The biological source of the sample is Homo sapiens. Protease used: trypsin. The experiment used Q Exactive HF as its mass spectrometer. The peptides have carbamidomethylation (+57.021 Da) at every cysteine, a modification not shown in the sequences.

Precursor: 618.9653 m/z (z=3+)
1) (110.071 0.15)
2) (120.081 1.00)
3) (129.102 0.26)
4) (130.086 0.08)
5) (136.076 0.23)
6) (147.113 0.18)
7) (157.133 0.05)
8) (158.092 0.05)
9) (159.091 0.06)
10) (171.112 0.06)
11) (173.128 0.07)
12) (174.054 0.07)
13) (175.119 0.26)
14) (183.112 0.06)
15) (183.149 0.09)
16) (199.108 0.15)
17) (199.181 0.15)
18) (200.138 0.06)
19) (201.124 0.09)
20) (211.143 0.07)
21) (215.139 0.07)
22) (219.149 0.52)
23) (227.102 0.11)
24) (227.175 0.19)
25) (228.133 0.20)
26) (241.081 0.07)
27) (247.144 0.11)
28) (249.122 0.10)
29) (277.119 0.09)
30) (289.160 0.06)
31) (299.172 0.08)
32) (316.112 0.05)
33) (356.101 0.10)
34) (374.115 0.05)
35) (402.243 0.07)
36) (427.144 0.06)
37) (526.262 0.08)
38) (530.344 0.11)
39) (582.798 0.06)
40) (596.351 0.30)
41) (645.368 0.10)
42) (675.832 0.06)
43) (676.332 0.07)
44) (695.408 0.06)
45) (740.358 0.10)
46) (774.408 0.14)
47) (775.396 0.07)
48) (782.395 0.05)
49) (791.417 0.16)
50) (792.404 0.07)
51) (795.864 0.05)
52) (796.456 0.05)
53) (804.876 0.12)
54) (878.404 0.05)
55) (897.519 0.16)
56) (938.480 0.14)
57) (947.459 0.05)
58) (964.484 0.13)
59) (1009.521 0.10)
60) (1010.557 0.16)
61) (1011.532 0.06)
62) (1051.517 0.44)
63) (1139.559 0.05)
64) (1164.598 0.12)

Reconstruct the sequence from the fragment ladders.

The 3+ precursor at m/z 618.9653 corresponds to a neutral mass of 1853.874 Da.

Here is the y series, read from the C-terminus and starting from water plus a proton (19.018):
y1 175.119: +156.101 = R
y2 289.160: +114.041 = N
y3 402.243: +113.083 = L/I
y4 530.344: +128.101 = K
y5 645.368: +115.024 = D
y6 774.408: +129.040 = E
y7 964.484: +190.076 = W(+3.99)
y8 1051.517: +87.033 = S
y9 1164.598: +113.081 = L/I
Gap between the last y ion and the whole peptide (MH+): 690.28 = a gap, left open

These singly charged ions give only part of the sequence: [690.28]LSW[+3.9949]EDKLNR. Any L could be I.

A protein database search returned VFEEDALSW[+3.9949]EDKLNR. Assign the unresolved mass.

690.28: VFEEDA, 690.286 by calculation
Whole peptide: calculated 1853.880 Da, measured 1853.874.

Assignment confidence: very likely
Assigned peaks: immonium F = 120.081, y1-NH3 = 158.092, immonium W = 159.091, int. LS-CO = 173.128, y1 = 175.119, int. LS-H2O = 183.112, int. LN-CO = 200.138, int. LS = 201.124, a2 = 219.149, int. LN = 228.133, b2 = 247.144, int. FE-CO = 249.122, int. FE = 277.119, y2 = 289.160, int. EDA = 316.112, int. EED = 374.115, y3 = 402.243, y8^2 = 526.262, y4 = 530.344, y9^2 = 582.798, y5 = 645.368, y11^2 = 675.832, y11^2 13C = 676.332, y12^2 = 740.358, y6 = 774.408, y13-H2O^2 = 795.864, y13^2 = 804.876, y14^2 = 878.404, y7-NH3 = 947.459, y7 = 964.484, y8 = 1051.517, y9 = 1164.598